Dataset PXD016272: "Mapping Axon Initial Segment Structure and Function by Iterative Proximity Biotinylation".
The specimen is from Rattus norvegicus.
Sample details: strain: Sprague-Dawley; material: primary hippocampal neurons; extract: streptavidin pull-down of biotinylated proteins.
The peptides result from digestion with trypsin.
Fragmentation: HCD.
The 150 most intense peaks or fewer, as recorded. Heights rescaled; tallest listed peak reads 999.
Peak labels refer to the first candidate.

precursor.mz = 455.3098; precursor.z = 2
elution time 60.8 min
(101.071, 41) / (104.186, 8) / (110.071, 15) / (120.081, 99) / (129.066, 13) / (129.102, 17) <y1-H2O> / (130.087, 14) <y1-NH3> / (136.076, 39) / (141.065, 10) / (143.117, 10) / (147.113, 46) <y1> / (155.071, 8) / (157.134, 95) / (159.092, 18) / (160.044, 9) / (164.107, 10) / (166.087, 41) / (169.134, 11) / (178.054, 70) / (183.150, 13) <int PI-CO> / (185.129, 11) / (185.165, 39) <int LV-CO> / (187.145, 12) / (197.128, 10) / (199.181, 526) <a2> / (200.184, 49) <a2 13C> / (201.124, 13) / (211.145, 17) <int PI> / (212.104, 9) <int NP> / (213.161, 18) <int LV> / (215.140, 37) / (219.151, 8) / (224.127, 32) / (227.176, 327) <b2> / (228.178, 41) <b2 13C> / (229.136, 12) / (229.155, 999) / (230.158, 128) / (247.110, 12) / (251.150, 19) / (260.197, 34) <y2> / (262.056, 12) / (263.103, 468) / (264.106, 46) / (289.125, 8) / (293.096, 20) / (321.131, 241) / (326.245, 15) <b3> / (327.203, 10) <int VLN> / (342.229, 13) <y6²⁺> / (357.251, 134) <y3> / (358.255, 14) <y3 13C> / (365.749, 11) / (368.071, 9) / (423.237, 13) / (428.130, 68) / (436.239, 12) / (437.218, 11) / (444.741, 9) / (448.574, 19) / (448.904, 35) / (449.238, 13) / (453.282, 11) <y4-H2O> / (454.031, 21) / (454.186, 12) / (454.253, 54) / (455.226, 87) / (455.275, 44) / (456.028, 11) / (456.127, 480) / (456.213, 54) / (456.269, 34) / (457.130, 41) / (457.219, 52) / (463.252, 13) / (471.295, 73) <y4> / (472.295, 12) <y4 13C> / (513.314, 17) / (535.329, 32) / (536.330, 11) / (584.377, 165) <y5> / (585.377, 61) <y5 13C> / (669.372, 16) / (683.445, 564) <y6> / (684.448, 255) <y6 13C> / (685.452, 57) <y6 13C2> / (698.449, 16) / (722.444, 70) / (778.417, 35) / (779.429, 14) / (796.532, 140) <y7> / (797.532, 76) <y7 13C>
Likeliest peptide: LLVLNPIK
Confidence in the match: 99%
Modified residues: none | Theoretical neutral mass: 908.6059 Da | Mass error: -0.9 ppm | Observed mass: 908.605 Da | Residues whose order the peaks leave open: none